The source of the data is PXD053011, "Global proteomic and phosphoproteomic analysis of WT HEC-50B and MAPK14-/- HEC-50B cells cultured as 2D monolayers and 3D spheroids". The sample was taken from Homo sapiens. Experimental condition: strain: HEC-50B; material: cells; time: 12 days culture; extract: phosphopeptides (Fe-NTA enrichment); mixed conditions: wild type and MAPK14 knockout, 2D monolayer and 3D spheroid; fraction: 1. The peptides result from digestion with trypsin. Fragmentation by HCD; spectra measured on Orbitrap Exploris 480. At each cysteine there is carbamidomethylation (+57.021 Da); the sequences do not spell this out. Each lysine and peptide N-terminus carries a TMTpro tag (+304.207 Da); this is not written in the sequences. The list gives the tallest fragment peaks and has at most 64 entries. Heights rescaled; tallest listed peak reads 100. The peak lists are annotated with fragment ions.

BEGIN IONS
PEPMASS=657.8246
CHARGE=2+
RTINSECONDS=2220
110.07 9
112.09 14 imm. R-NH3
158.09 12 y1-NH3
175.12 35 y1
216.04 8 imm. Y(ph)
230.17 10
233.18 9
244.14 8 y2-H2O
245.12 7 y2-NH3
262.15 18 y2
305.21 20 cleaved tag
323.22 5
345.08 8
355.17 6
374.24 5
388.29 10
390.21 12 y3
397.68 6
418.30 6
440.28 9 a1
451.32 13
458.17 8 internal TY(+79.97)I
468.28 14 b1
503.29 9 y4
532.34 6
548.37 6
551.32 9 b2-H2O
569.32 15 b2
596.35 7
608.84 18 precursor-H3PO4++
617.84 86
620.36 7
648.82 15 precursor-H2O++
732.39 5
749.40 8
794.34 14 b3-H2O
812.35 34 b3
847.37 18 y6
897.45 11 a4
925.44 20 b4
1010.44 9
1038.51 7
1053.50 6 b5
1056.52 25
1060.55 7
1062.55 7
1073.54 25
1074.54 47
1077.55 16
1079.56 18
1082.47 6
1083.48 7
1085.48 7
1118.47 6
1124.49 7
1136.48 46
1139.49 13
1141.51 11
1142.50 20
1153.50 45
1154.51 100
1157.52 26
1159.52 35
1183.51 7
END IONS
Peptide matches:
- YTY(+79.97)IQSR (confident)
Modified residues: phosphorylation on Y3
Chemical formula: C50[13C]7H89N12[15N]2O19P
Matched intensity: 32%
Backbone bonds with an ion: 6 of 6
Order not shown by the fragments: none